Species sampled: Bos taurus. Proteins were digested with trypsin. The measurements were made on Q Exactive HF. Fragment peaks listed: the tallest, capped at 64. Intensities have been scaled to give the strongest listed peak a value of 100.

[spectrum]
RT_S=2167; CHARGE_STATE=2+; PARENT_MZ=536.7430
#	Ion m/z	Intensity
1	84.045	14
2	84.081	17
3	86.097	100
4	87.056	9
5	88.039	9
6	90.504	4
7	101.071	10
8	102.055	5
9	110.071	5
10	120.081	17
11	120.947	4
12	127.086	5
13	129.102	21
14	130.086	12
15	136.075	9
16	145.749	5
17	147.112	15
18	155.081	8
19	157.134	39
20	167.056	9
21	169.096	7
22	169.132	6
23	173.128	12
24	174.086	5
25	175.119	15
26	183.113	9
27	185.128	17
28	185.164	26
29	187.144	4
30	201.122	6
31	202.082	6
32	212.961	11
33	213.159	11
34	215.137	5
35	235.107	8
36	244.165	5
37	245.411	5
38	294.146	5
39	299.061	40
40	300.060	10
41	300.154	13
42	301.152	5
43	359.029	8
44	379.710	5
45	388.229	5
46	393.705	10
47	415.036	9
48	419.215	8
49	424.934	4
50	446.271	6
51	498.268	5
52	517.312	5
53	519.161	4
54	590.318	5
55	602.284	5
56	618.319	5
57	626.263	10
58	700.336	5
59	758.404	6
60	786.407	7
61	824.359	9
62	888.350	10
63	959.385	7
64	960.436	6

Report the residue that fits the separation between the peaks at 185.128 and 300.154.
The separation is 115.026, consistent with aspartate (D) at residue mass 115.027.

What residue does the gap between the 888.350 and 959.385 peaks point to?
Observed difference: 71.035. Matching residue: alanine (A). Residue mass: 71.037.

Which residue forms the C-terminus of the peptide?
Lysine, symbol K.

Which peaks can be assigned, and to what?
y1 +K	147.112
y2 +M(+15.99)	294.146
y5 +GTC(+71.04)	626.263
y7 +DF	888.350
y8 +A	959.385
b2 +LA	185.128
b3 +D	300.154
y1-H2O	129.102
y1-NH3	130.086
y7-CH4SO	824.359
a2	157.134
imm. K-NH3	84.081
imm. L/I	86.097
imm. D	88.039
imm. F	120.081

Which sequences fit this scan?
LADFGTC(+71.04)M(+15.99)K
Estimated probability: 99%

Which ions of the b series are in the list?
b2 and b3.